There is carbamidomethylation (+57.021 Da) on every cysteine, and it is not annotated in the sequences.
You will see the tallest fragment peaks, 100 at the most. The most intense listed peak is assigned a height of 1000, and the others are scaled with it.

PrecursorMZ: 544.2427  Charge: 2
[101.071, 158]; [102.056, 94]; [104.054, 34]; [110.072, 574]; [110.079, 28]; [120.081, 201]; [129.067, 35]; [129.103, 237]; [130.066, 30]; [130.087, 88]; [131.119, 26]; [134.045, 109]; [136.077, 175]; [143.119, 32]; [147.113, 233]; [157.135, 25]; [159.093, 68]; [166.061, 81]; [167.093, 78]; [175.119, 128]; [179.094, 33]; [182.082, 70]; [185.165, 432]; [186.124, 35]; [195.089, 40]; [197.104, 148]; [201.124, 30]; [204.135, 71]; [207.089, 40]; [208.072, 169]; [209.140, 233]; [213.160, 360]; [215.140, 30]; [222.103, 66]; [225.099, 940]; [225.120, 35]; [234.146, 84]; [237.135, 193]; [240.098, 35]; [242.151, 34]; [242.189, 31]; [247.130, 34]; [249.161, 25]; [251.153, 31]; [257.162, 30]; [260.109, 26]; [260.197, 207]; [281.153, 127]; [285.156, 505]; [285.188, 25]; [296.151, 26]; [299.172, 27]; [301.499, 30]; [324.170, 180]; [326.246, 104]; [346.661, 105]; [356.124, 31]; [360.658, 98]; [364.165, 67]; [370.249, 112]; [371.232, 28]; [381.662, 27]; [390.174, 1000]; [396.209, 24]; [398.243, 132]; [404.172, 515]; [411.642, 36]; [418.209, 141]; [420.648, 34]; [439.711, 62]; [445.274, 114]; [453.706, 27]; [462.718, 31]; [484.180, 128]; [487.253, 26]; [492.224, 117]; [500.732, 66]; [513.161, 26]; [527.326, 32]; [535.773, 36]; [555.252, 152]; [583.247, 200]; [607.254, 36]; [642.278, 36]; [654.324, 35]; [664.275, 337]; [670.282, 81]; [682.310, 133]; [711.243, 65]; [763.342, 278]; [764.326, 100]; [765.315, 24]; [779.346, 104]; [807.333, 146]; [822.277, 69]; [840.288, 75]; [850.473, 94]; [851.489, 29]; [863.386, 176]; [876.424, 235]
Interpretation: SHVCWHVY (0.95)
PTMs: only the fixed ones
Molecular formula: C50H66N14O12S
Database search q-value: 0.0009
Specificity: one end was not made by the enzyme
Peak annotations: imm. H 110.072, imm. Y 136.077, imm. W 159.093, y1+ 182.082, a2+ 197.104, b2-H2O+ 207.089, b2+ 225.099, y2+ 281.153, b3+ 324.170, b6++ 404.172, y3+ 418.209, b7++ 453.706, internal CWH 484.180, y7++ 500.732, internal HVCW 583.247, b5+ 670.282, y5+ 764.326, a6+ 779.346, b6+ 807.333, y6+ 863.386

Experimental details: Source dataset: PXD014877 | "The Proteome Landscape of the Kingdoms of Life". Sample details: organism: Gallus gallus; fraction: high-pH fraction 7. Proteins were proteolysed with trypsin. Instrument: Q Exactive; fragmentation: HCD.